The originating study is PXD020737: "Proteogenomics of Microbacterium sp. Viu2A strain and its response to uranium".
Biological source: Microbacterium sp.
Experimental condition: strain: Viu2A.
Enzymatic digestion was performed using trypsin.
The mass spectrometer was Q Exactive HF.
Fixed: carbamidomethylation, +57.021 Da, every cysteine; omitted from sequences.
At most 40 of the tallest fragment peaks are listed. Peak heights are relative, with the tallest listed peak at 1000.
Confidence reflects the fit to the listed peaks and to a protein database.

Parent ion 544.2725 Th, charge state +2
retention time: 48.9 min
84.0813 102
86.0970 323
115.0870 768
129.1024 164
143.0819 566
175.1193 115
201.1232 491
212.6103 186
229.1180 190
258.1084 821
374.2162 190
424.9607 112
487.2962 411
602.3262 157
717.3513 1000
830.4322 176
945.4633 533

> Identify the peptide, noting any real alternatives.
* AADLDDIAQR, 99%

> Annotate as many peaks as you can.
imm(L/I) (86.0970) | a2 (115.0870) | b2 (143.0819) | y1 (175.1193) | internal-DL-CO (201.1232) | internal-DL (229.1180) | b3 (258.1084) | y3 (374.2162) | y4 (487.2962) | y5 (602.3262) | y6 (717.3513) | y7 (830.4322) | y8 (945.4633)

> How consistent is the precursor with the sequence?
theoretical_mz=544.2726; error=-0.1 ppm.